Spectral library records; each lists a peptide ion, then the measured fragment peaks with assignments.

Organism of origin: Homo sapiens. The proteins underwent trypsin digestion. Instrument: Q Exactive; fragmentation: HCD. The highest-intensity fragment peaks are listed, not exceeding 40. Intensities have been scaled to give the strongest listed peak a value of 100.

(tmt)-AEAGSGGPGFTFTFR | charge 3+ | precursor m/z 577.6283
120.081 78 immonium F
155.081 32 internal GP
175.087 10
175.119 32 y1
178.190 67
212.103 10 internal GGP
221.128 20 internal FT-CO
230.170 28 cleaved tag
249.124 29 internal FT
277.118 10
301.207 12 b1
305.162 21 y2-NH3
314.169 20
328.682 12
346.140 19
376.279 16
402.253 12 a2
403.162 16
423.235 14 y3
430.251 48 b2
486.751 15 y8²⁺
501.288 33 b3
504.339 16
558.310 41 b4
570.305 38 y4
617.348 17 a5
619.366 20
627.330 24 b5-H2O
645.343 29 b5
671.353 76 y5
684.355 10 b6-H2O
702.364 48 b6
731.392 18 a7
741.375 19 b7-H2O
759.385 100 b7
818.421 45 y6
857.433 14 y7-H2O
875.442 76 y7
913.460 21 b9
972.496 30 y8
Assignment confidence: 99%

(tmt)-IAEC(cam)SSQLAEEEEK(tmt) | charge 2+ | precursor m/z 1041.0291
173.150 4
176.160 6
178.186 21
178.192 12
186.153 5
188.160 6
230.170 100 cleaved tag
315.260 27 a1
343.255 33 b1
376.277 25 y1
386.298 5 a2
414.293 19 b2
505.320 19 y2
515.340 10 a3
521.084 5
543.336 22 b3
634.363 15 y3
675.372 11 a4
703.366 15 b4
745.395 5 y4-H2O
762.405 6 a5
763.406 12 y4
790.400 13 b5
849.437 7 a6
874.438 4 y5-H2O
877.431 10 b6
892.449 12 y5
894.458 7
963.487 17 y6
977.494 10 a7
987.480 8 b7-H2O
1005.490 25 b7
1011.008 6
1076.571 10 y7
1118.573 15 b8
1189.610 8 b9
1291.663 5 y9
1318.656 5 b10
1378.691 4 y10
1923.927 6
Assignment confidence: 99%

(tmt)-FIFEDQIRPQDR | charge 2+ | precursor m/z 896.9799
175.119 65 y1
178.190 22
223.108 14
226.119 23
230.170 100 cleaved tag
232.141 46
285.120 11
287.192 11
341.146 14 internal PQD
349.245 34 a1
372.282 14
377.240 76 b1
400.277 29
462.329 14 a2
490.324 40 b2
515.258 29 y4
629.383 11
630.321 29
637.393 15 b3
657.379 22
738.390 19
766.435 14 b4
774.436 29
800.426 14
810.428 60
819.433 20
858.462 11
867.468 34
876.473 12
879.965 16
881.462 35 b5
882.466 37 b5 isotope
888.479 37
941.490 24
1009.520 15 b6
1010.523 21
1053.569 15
1461.719 14
1575.797 11
1619.836 13
Assignment confidence: 99%